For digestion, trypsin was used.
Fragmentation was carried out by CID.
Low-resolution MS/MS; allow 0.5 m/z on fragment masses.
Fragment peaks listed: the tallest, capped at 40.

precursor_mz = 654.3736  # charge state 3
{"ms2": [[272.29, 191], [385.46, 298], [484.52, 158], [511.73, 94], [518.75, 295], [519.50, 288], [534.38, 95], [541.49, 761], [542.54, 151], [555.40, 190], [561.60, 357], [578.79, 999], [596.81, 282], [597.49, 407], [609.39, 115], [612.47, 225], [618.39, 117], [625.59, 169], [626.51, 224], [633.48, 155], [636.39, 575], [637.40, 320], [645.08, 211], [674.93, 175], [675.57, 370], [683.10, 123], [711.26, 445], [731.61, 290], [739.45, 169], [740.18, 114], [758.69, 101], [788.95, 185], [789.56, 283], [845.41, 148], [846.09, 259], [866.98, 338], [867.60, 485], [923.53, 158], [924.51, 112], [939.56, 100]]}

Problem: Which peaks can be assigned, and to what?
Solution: 272.29 is y2; 385.46 is y3; 484.52 is y4; 541.49 is y5; 612.47 is y6; 939.56 is y9; 555.40 is y11^2; 683.10 is y14^2; 866.98 is y18^2; 597.49 is b6; 561.60 is b12^2; 675.57 is b14^2; 711.26 is b15^2; 788.95 is b17^2; 739.45 is b16^2 or y15^2; 542.54 is y5 M+1

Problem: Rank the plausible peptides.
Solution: EVPGTLPGTVAVEVAGVLPR (very strong)